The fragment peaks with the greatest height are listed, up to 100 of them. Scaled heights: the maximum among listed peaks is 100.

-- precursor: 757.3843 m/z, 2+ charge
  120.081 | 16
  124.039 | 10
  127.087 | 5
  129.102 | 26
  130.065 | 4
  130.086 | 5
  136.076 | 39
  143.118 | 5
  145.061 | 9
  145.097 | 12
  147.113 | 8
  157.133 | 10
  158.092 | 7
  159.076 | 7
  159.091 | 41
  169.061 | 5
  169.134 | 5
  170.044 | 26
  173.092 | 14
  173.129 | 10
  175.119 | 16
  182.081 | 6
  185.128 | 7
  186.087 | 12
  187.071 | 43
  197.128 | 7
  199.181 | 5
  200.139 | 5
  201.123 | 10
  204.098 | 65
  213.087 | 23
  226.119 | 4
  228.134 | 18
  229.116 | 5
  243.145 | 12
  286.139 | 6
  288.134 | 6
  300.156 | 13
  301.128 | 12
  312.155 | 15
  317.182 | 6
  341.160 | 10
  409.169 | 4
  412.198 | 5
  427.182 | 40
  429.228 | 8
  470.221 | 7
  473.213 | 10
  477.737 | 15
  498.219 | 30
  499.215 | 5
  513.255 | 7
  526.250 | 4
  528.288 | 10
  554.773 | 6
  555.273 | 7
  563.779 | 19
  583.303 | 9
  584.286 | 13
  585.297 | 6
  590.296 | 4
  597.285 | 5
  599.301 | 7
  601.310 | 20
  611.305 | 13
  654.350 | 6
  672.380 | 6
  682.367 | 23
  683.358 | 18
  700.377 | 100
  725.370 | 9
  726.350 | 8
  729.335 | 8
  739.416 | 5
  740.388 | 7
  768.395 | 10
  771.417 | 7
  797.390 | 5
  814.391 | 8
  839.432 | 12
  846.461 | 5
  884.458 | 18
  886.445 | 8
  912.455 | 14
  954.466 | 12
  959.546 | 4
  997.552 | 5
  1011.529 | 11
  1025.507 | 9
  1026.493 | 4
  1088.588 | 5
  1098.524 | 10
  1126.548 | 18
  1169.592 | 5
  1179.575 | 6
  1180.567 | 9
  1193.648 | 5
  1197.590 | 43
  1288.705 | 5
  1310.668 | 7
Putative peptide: ATWNKVPDVDAINA, 99%
Elemental formula: C67H104N18O22
Matched intensity: 64%
Bonds covered: 9 of 13
Measured neutral mass: 1512.754 Da
Order not fixed by the main ion series: A1-T2, W3-N4, P7-D8, N13-A14
Peak annotations:
204.098	y2 +NA
317.182	y3 +I
814.391	y8
173.092	b2 +AT
473.213	b4 +WN
601.310	b5 +K
700.377	b6 +V
912.455	b8 +PD
1011.529	b9 +V
1126.548	b10 +D
563.779	b10^2+
1197.590	b11 +A
599.301	b11^2+
1310.668	b12 +I
186.087	y2-18
187.071	y2-17
300.156	y3-17
341.160	b3-18
583.303	b5-18
584.286	b5-17
682.367	b6-18
683.358	b6-17
554.773	b10-18^2+
555.273	b10-17^2+
1179.575	b11-18
1180.567	b11-17
590.296	b11-18^2+
145.097	a2
672.380	a6
884.458	a8
1169.592	a11
157.133	internal-AI-28
169.134	internal-VP-28
185.128	internal-AI
197.128	internal-VP
200.139	internal-IN-28
213.087	internal-PD
228.134	internal-IN
243.145	internal-NK
286.139	internal-VDA
288.134	internal-TW
301.128	internal-WN
312.155	internal-VPD
427.182	internal-PDVD
498.219	internal-PDVDA
611.305	internal-PDVDAI
159.091	imm. W

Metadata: Proteins were cut into peptides with trypsin. Acquisition details: instrument Q Exactive HF, fragmentation HCD.